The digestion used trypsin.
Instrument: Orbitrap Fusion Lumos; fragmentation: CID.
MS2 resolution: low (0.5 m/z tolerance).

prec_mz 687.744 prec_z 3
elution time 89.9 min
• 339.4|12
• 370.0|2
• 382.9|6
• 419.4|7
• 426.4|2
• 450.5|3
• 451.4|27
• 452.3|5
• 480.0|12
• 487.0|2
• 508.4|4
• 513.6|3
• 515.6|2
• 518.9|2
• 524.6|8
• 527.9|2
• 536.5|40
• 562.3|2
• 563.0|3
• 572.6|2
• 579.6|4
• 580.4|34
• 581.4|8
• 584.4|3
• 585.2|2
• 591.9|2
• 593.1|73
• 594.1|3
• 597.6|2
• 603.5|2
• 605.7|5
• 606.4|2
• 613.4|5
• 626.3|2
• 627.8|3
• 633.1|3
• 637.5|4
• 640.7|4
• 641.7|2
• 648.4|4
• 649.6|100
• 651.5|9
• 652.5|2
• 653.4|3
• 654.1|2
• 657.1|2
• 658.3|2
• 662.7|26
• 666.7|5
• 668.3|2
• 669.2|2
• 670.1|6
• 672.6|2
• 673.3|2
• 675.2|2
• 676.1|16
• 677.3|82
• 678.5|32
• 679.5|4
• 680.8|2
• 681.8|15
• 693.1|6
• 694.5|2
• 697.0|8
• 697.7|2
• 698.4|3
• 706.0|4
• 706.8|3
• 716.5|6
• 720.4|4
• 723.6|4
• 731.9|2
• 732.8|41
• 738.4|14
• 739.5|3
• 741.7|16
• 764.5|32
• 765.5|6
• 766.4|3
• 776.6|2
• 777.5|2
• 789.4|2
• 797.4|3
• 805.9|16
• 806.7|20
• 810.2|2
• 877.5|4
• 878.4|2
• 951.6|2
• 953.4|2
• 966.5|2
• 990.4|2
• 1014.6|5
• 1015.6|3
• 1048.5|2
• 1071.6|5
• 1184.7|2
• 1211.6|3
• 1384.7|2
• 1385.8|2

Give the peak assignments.
451.4 y1 +K(tmtpro), 580.4 y2 +E, 677.3 y3 +P, 339.4 y3^2, 764.5 y4 +S, 877.5 y5 +L, 419.4 b1 +(tmtpro)-N, 716.5 b4 +PSI, 480.0 b6^2 +NQ, 1071.6 b7 +I, 536.5 b7^2, 593.1 b8^2 +L, 649.6 b9^2 +L, 693.1 b10^2 +S, 741.7 b11^2 +P, 805.9 b12^2 +E, 698.4 b4-18, 732.8 b11-18^2, 681.8 parent-18^3, 452.3 y1 13C, 581.4 y2 13C, 678.5 y3 13C, 765.5 y4 13C, 878.4 y5 13C

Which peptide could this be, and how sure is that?
(tmtpro)-NPSINQILLSPEK(tmtpro), 0.99

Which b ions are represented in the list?
b1, b4, b6, b7, b8, b9, b10, b11 and b12.

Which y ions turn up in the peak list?
y1, y2, y3, y4 and y5.

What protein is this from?
Proteasome activator complex subunit 4 (PSME4, Q14997), residues 1112 to 1124.